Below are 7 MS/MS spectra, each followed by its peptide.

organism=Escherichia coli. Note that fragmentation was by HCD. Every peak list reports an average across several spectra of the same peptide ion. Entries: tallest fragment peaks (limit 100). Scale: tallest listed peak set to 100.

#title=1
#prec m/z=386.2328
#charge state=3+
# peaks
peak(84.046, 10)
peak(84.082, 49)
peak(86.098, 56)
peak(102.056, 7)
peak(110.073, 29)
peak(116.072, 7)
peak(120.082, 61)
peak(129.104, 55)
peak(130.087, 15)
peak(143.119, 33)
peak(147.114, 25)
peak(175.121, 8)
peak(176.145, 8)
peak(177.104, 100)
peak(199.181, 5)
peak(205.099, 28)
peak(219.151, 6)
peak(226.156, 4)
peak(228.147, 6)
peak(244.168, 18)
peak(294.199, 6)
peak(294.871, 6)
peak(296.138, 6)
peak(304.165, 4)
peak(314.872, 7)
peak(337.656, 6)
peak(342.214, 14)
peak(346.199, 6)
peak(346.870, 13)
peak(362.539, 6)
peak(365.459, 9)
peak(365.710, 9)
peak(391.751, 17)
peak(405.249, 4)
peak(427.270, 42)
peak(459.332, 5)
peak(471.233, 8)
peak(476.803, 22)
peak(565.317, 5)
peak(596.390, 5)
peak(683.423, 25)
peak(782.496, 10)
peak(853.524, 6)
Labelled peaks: 147.114 y1+, 459.332 y4+, 596.390 y5+, 683.423 y6+, 342.214 y6++, 782.496 y7+, 391.751 y7++, 853.524 y8+, 427.270 y8++, 476.803 y9++, 205.099 b2+, 304.165 b3+, 129.104 y1-H2O+, 130.087 y1-NH3+, 177.104 a2+, 296.138 internal SHA, 84.082 immonium K-NH3, 86.098 immonium L/I, 110.073 immonium H, 120.082 immonium F
First choice: GFVAVSHALKK, 99%
Share of listed intensity explained: 74%
Protein: tRNA threonylcarbamoyladenosine dehydratase (tcdA, Q46927)

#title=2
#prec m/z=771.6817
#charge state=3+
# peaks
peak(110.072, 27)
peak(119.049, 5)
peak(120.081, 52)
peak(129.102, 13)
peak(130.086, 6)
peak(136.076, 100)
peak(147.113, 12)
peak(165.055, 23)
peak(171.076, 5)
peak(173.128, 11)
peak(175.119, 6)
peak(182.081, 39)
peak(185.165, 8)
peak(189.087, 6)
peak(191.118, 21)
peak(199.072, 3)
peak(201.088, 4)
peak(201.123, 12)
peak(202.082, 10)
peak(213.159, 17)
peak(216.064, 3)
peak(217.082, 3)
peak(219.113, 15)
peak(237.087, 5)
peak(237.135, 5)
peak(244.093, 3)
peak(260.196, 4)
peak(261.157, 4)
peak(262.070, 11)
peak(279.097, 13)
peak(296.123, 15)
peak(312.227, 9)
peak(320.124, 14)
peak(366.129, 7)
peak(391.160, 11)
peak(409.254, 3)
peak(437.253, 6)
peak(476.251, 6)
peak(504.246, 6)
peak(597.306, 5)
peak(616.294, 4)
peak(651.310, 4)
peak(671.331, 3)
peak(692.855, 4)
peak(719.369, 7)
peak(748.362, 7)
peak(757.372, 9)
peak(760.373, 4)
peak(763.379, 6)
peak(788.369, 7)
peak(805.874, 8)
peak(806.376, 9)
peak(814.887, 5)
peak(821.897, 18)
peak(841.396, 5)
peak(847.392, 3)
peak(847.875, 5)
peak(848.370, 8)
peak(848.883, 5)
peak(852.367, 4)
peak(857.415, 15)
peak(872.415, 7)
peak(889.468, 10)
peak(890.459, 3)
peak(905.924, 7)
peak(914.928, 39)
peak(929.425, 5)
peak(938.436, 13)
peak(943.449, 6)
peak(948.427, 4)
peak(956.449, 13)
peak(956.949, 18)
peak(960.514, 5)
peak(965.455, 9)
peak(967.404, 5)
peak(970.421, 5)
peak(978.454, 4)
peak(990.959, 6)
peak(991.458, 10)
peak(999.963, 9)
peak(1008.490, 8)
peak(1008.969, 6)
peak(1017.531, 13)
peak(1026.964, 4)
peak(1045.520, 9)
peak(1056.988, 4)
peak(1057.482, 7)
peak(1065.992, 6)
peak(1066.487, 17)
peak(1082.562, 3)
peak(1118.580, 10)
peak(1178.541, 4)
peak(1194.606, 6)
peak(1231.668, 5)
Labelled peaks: 182.081 y1+, 219.113 b2+, 391.160 b4+, 504.246 b5+, 651.310 b6+, 788.369 b7+, 1045.520 b9+, 692.855 b12++, 757.372 b13++, 821.897 b14++, 857.415 b15++, 914.928 b16++, 965.455 b17++, 1008.969 b18++, 1066.487 b19++, 279.097 y2-H2O+, 366.129 y3-H2O+, 748.362 b13-H2O++, 905.924 b16-H2O++, 956.449 b17-H2O++, 956.949 b17-NH3++, 999.963 b18-H2O++, 1057.482 b19-H2O++, 191.118 a2+, 476.251 a5+, 760.373 a7+, 1017.531 a9+, 171.076 internal TS-H2O, 189.087 internal TS, 199.072 internal DT-H2O, 201.088 internal EA, 217.082 internal DT, 244.093 internal AGD, 261.157 internal LF, 110.072 immonium H, 120.081 immonium F, 136.076 immonium Y
First choice: FAGDLFHTRPLEEEADTSN[Deamidated]Y, 99%
Share of listed intensity explained: 57%
Protein: Serine--tRNA ligase (serS, P0A8L1)

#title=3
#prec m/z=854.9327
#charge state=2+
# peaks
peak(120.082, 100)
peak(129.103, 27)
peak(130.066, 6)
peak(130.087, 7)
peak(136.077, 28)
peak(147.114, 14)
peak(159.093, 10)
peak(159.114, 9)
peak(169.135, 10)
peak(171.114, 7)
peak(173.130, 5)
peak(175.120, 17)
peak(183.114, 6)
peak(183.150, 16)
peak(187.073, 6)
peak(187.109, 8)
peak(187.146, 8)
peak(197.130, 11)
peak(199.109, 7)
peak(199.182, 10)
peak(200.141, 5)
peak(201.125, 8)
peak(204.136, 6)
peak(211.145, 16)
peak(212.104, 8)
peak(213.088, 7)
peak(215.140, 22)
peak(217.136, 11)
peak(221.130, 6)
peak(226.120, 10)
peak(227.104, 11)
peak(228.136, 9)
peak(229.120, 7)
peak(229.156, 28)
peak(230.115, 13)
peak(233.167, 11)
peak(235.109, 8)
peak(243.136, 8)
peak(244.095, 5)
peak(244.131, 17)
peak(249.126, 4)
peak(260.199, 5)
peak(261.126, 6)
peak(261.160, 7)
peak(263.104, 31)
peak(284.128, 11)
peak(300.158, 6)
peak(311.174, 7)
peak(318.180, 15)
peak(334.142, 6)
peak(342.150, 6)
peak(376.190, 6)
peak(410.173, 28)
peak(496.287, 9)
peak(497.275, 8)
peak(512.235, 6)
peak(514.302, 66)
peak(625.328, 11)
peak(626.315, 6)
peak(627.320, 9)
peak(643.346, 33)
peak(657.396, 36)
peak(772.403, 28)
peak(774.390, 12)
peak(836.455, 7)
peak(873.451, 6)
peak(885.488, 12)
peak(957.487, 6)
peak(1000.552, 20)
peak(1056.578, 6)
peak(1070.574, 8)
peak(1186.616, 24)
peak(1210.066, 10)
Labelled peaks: 147.114 y1+, 204.136 y2+, 318.180 y3+, 514.302 y5+, 643.346 y6+, 1000.552 y9+, 1186.616 y11+, 263.104 b2+, 410.173 b3+, 129.103 y1-H2O+, 130.087 y1-NH3+, 187.109 y2-NH3+, 497.275 y5-NH3+, 626.315 y6-NH3+, 836.455 y8-NH3+, 772.403 y14-H2O++, 235.109 a2+, 169.135 internal PV-CO, 171.114 internal LG, 183.150 internal PL-CO, 187.073 internal GE, 197.130 internal PV, 199.109 internal EP-CO, 211.145 internal PL, 215.140 internal LE-CO, 227.104 internal EP, 233.167 internal FL-CO, 243.136 internal LE, 261.160 internal FL, 300.158 internal LGE, 311.174 internal PVN, 334.142 internal GEF, 376.190 internal DFL, 120.082 immonium F
First choice: FDFLGEFPLEPVNGK, 99%
Share of listed intensity explained: 60%
Protein: UDP-N-acetylmuramate--L-alanine ligase (murC, P17952)

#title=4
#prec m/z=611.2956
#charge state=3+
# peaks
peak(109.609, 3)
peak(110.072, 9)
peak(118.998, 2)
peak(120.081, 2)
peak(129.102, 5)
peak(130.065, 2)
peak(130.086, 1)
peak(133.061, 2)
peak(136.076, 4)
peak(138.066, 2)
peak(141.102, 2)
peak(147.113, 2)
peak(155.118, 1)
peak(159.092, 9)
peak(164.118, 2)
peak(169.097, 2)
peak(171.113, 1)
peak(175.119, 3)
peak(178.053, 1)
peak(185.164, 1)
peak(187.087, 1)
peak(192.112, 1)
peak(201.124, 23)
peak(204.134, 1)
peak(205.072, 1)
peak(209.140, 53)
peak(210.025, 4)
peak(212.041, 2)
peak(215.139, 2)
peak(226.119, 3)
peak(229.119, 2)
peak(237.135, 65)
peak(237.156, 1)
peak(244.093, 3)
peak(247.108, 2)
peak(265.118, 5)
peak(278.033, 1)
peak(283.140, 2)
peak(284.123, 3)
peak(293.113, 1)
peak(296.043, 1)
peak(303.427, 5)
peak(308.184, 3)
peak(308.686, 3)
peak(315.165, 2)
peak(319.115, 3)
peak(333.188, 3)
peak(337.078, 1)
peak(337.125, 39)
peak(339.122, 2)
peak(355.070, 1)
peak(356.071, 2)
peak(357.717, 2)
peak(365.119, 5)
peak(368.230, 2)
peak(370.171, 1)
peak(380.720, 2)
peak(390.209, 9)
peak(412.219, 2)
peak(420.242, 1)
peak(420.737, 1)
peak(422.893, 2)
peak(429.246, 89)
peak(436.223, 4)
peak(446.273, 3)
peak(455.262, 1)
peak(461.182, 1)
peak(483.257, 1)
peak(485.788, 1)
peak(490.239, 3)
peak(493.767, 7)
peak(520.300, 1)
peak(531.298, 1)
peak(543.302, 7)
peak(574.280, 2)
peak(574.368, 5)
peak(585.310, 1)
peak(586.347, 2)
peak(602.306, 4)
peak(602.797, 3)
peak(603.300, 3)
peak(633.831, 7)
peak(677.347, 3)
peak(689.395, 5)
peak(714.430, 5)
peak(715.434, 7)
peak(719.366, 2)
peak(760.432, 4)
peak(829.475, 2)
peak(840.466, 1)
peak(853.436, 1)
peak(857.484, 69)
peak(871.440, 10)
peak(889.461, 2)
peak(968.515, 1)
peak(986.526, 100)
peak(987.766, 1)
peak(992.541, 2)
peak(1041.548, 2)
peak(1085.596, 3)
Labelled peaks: 147.113 y1+, 204.134 y2+, 531.298 y5+, 871.440 y8+, 436.223 y8++, 1041.548 y10+, 585.310 y11++, 633.831 y12++, 677.347 y13++, 293.113 b2+, 129.102 y1-H2O+, 130.086 y1-NH3+, 853.436 y8-H2O+, 461.182 b3-H2O+, 265.118 a2+, 136.076 immonium Y, 159.092 immonium W
First choice: EYWSPQGIPQDGRNGK, 90%
Share of listed intensity explained: 9%

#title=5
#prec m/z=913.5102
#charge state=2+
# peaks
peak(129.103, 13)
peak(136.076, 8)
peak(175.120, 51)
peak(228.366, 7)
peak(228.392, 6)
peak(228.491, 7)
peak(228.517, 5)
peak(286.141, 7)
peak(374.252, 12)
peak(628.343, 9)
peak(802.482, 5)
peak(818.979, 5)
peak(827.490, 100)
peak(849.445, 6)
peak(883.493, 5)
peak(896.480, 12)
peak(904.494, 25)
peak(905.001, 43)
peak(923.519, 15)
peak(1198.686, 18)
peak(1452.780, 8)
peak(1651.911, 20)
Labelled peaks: 175.120 y1+, 374.252 y3+, 802.482 y7+, 1198.686 y11+, 827.490 y15++, 286.141 b3+, 628.343 b6+, 1452.780 b14+, 1651.911 b16+, 818.979 y15-NH3++, 905.001 p-NH3++
First choice: GDLVSRPIGEVLSEAKR, 90%
Share of listed intensity explained: 72%
Protein: Ribosomal protein uS12 methylthiotransferase RimO (rimO, P0AEI4)

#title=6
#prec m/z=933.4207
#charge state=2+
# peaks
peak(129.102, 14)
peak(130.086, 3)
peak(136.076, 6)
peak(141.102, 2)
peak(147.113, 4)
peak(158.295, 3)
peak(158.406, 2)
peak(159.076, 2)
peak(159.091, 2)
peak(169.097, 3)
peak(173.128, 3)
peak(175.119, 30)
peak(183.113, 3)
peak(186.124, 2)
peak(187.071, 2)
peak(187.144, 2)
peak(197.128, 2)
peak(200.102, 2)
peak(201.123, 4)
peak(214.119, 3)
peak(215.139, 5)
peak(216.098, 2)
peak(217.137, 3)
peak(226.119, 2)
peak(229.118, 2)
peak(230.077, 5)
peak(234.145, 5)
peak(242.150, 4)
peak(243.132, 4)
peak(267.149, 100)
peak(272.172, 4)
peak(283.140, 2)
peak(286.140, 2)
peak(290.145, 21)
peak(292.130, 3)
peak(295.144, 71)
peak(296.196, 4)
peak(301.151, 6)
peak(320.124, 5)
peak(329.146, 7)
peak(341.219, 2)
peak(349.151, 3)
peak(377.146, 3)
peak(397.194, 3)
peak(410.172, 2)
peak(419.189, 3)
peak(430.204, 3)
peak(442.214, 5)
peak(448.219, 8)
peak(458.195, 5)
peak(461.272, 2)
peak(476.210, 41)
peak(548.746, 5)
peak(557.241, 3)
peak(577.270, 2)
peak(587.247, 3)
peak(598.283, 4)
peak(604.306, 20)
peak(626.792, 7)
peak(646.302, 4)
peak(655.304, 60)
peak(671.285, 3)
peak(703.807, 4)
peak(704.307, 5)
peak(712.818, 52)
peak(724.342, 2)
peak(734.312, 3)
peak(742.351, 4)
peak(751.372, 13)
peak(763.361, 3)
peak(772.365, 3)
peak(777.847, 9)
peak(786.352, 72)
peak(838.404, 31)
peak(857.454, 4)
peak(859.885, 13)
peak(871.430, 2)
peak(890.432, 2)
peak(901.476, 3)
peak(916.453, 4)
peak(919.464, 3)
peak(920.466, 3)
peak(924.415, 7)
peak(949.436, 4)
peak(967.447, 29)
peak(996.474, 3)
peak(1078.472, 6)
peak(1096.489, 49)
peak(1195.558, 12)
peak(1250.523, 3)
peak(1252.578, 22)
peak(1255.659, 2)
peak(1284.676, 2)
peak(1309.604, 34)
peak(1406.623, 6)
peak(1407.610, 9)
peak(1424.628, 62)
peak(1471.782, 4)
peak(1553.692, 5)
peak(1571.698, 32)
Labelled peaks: 175.119 y1+, 290.145 y2+, 419.189 y3+, 476.210 y4+, 604.306 y5+, 751.372 y6+, 838.404 y7+, 967.447 y8+, 1096.489 y9+, 548.746 y9++, 1195.558 y10+, 598.283 y10++, 1252.578 y11+, 626.792 y11++, 1309.604 y12+, 655.304 y12++, 1424.628 y13+, 712.818 y13++, 1571.698 y14+, 786.352 y14++, 859.885 y15++, 295.144 b2+, 442.214 b3+, 557.241 b4+, 671.285 b6+, 458.195 y4-H2O+, 949.436 y8-H2O+, 1078.472 y9-H2O+, 646.302 y12-H2O++, 1406.623 y13-H2O+, 1407.610 y13-NH3+, 703.807 y13-H2O++, 704.307 y13-NH3++, 1553.692 y14-H2O+, 267.149 a2+, 924.415 p-H2O++, 159.076 internal GE-CO, 186.124 internal KG, 187.071 internal GE, 201.123 internal VE-CO, 214.119 internal GGV, 229.118 internal VE, 230.077 internal N[Deamidated]GG, 286.140 internal GVE, 320.124 internal FN[Deamidated]G, 329.146 internal N[Deamidated]GGV, 377.146 internal FN[Deamidated]GG, 410.172 internal FFN[Deamidated]
First choice: FFFN[Deamidated]GGVEESFKGEDR, 99%
Share of listed intensity explained: 83%
Protein: 2,3-bisphosphoglycerate-independent phosphoglycerate mutase (gpmI, P37689)

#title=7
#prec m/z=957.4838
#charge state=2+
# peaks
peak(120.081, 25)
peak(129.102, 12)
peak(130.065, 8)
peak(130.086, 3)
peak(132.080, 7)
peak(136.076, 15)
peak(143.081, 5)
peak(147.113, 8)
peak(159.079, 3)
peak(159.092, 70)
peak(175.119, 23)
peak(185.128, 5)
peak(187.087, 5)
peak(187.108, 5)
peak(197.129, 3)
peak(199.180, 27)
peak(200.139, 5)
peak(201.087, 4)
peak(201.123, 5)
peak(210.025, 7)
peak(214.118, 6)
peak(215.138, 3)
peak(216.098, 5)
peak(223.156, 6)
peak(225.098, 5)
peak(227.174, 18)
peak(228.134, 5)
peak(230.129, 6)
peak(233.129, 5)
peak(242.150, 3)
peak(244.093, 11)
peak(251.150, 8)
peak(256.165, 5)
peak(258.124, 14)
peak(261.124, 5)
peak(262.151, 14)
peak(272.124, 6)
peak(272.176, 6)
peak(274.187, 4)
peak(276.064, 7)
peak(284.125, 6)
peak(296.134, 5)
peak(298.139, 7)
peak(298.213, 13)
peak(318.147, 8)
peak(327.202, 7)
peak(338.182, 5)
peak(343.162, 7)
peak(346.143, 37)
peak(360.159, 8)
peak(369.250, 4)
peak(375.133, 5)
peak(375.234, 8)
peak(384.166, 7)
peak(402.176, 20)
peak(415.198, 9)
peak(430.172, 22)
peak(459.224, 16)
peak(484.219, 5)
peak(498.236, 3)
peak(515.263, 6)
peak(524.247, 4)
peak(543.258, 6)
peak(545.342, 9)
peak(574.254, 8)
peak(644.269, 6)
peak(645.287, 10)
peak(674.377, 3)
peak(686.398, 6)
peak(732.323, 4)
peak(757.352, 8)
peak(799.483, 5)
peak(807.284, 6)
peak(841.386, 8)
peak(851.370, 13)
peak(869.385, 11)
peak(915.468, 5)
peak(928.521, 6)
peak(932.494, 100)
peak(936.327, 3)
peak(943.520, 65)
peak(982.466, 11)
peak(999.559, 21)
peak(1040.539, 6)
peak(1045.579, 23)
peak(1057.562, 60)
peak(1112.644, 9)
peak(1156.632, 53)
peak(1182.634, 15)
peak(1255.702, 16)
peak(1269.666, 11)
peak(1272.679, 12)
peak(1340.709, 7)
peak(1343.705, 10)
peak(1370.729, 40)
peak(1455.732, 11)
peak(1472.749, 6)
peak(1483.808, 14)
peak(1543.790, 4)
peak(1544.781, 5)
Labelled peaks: 175.119 y1+, 262.151 y2+, 375.234 y3+, 545.342 y5+, 674.377 y6+, 943.520 y9+, 244.093 b3+, 430.172 b4+, 543.258 b5+, 757.352 b7+, 1040.539 y10-H2O+, 216.098 a3+, 402.176 a4+, 515.263 a5+, 284.125 internal N[Deamidated]PA, 415.198 internal WID, 159.092 immonium W
First choice: GDAWIDVVN[Deamidated]PATEAVISR, 99%
Share of listed intensity explained: 24%
Protein: Lactaldehyde dehydrogenase (aldA, P25553)